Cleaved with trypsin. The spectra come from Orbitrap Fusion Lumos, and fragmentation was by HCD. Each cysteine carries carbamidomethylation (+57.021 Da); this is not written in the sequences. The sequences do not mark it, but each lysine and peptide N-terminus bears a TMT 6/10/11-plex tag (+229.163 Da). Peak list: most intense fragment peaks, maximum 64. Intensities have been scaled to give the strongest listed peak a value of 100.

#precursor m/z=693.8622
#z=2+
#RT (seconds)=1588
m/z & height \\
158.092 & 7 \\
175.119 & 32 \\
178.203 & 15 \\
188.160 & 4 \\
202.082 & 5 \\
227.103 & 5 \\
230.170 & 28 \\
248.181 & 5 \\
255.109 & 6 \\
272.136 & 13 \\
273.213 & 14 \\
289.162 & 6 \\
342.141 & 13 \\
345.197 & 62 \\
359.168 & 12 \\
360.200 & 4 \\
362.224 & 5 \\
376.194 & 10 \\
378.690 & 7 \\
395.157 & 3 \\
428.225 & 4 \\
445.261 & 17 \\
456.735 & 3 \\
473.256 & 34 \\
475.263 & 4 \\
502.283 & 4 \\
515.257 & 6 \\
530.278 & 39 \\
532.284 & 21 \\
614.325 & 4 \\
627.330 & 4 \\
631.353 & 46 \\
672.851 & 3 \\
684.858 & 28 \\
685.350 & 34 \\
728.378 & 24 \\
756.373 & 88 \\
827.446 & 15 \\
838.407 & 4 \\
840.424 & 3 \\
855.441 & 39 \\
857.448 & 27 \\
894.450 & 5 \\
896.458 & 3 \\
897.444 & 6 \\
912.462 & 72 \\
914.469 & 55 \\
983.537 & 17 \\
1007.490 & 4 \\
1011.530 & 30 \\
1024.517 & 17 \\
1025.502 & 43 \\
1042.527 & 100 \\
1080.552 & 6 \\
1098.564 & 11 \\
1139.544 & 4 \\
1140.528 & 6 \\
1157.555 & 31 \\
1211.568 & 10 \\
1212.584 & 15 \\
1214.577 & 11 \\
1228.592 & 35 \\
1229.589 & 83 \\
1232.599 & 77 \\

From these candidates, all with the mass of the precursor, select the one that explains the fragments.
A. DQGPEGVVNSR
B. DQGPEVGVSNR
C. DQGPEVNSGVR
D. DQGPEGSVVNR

Best fit: B
Matched b and y ions by option: 15 for A, 18 for B, 13 for C and 13 for D.

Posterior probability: 0.99
Peak labels: 175.12 y1 +R, 289.16 y2 +N, 376.19 y3 +S, 475.26 y4 +V, 532.28 y5 +G, 631.35 y6 +V, 857.45 y8 +PE, 914.47 y9 +G, 1042.53 y10 +Q, 345.20 b1 +D, 473.26 b2 +Q, 530.28 b3 +G, 627.33 b4 +P, 756.37 b5 +E, 855.44 b6 +V, 912.46 b7 +G, 1011.53 b8 +V, 1098.56 b9 +S, 158.09 y1-NH3, 272.14 y2-NH3, 359.17 y3-NH3, 515.26 y5-NH3, 614.33 y6-NH3, 840.42 y8-NH3, 896.46 y9-H2O, 897.44 y9-NH3, 1024.52 y10-H2O, 1025.50 y10-NH3, 838.41 b6-NH3, 894.45 b7-H2O, 1080.55 b9-H2O, 445.26 a2, 502.28 a3, 728.38 a5, 827.45 a6, 983.54 a8, 684.86 prec-H2O++, 685.35 prec-NH3++, 202.08 int(SN), 227.10 int(PE), 230.17 whole tag